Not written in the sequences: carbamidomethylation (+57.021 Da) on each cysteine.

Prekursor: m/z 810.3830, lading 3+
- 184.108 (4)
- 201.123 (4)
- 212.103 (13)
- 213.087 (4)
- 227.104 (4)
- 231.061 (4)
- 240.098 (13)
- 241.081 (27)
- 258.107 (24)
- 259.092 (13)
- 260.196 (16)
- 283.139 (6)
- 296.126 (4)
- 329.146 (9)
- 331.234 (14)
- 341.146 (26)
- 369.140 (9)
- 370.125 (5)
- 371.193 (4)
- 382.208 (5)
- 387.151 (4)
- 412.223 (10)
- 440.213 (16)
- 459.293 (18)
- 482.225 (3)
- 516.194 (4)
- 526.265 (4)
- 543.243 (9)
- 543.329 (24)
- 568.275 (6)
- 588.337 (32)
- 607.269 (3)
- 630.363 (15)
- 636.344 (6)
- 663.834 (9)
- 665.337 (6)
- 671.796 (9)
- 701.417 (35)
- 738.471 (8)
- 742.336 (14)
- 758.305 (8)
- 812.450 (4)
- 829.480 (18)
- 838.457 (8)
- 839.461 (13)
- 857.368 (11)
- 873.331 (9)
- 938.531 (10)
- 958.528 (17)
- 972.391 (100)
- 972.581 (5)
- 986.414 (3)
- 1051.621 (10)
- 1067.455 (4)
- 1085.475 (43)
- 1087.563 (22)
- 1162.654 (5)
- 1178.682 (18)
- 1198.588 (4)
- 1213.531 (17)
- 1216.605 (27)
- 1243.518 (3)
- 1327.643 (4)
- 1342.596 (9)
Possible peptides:
1. VPGQGSSEDDLQEEEQIEQAIK	0.98
Elemental formula: C100H161N27O43
Monoisotopic mass: 2428.1242 Da
Precursor error: +1.2 ppm
Explained intensity: 66%
Bond coverage: 15 of 21
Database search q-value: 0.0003
From protein: Secretogranin-2 (SCG2, P13521)
Position in protein: 527-548
Explained peaks:
260.196	y2
331.234	y3
459.293	y4
588.337	y5
701.417	y6
829.480	y7
958.528	y8
1087.563	y9
1216.605	y10
382.208	b4
526.265	b6
742.336	b8
857.368	b9
972.391	b10
1085.475	b11
1213.531	b12
812.450	y7-NH3
1198.588	y10-H2O
1327.643	y11-NH3
663.834	y11-H2O^2
1067.455	b11-H2O
231.061	internal DD
240.098	internal QE-H2O
241.081	internal EE-H2O
258.107	internal QE
259.092	internal EE
283.139	internal PGQ
329.146	internal EQA
369.140	internal QEE-H2O
371.193	internal LQE
387.151	internal QEE
516.194	internal QEEE

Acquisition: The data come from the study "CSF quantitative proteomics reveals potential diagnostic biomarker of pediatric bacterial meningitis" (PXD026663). The sample material stems from Homo sapiens. Digest: trypsin. What were the spectra measured on? Q Exactive. Fragment peaks have been charge-reduced to 1+ wherever their charge could be determined.